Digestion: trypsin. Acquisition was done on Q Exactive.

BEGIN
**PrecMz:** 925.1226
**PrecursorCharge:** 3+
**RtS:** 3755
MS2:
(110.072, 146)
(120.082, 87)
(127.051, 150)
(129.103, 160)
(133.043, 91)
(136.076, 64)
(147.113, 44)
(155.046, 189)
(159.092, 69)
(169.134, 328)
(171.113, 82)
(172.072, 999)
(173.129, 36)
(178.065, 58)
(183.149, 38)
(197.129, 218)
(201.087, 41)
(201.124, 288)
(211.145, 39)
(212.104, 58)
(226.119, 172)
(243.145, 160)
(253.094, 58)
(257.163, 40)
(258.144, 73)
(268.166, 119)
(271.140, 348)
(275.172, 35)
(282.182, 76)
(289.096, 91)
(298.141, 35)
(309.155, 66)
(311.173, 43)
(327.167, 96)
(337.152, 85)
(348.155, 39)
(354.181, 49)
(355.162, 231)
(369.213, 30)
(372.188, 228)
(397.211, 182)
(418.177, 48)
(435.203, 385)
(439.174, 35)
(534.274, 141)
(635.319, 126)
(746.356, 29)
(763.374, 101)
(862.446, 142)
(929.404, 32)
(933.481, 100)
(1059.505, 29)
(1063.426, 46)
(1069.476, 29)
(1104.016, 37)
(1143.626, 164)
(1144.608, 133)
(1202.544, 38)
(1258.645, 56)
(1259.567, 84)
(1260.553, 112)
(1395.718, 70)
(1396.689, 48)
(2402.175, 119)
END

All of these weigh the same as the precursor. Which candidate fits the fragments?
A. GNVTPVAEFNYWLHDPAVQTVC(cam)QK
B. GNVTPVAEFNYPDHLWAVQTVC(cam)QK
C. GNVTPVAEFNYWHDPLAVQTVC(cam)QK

C fits best. b and y ion matches: 13 for A, 12 for B and 15 for C.

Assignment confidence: 99%
Fragment matches: H immonium 110.072, F immonium 120.082, y1-H2O 129.103, C(cam) immonium 133.043, Y immonium 136.076, y1 147.113, b2-NH3 155.046, W immonium 159.092, internal PV-CO 169.134, internal VA 171.113, b2 172.072, internal VT-CO 173.129, internal PL-CO 183.149, internal PV 197.129, internal AE 201.087, internal VT 201.124, internal PL 211.145, a3 243.145, internal HD 253.094, y2-H2O 257.163, y2-NH3 258.144, internal PVA 268.166, b3 271.140, y2 275.172, internal PLA 282.182, internal C(cam)Q 289.096, y5-H2O 2+ 309.155, internal AEF 348.155, b4-H2O 354.181, b4-NH3 355.162, internal TPVA 369.213, b4 372.188, internal PVAE 397.211, y3-NH3 418.177, y3 435.203, internal WHD 439.174, y4 534.274, y5 635.319, y6-NH3 746.356, y6 763.374, y7 862.446, y8 933.481, y17-NH3 2+ 1059.505, y10 1143.626, y11 1258.645, y12 1395.718, y20 2402.175